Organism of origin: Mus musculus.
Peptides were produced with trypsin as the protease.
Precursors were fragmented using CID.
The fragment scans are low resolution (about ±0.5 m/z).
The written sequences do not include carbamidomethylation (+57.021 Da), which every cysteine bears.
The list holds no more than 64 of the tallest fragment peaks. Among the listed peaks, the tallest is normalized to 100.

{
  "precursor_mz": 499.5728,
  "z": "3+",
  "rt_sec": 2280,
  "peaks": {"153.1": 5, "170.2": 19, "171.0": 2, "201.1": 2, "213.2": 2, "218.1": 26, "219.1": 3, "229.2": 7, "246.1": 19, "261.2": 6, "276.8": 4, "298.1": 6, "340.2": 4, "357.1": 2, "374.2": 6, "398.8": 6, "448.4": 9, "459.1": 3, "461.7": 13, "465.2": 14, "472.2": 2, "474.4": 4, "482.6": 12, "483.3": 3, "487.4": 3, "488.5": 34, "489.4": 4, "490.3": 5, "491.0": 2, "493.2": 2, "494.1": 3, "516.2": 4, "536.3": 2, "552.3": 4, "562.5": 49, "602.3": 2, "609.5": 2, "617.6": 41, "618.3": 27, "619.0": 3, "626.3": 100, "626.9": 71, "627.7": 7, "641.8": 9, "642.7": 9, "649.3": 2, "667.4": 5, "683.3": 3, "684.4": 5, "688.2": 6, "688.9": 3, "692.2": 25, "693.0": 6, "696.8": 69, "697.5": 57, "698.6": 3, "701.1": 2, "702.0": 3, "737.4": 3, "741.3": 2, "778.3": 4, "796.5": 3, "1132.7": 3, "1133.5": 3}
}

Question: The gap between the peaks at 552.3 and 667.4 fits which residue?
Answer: Peak-to-peak difference 115.1; matches aspartate (D), residue mass 115.0.

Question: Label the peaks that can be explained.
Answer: 261.2 [y2]; 552.3 [y4]; 667.4 [y5]; 796.5 [y6]; 398.8 [y6^2]; 448.4 [y7^2]; 562.5 [y9^2]; 626.3 [y10^2]; 692.2 [y11^2]; 461.7 [y11^3]; 246.1 [b2]; 374.2 [b3]; 602.3 [b5]; 619.0 [b10^2]; 649.3 [y5-H2O]; 617.6 [y10-H2O^2]; 229.2 [b2-NH3]; 472.2 [b4-NH3]; 218.1 [a2]

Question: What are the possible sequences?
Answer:
1) NMQDLVEDYKNK, 99%

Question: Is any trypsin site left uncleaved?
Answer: The missed-cleavage count is 1, with no cut after K10.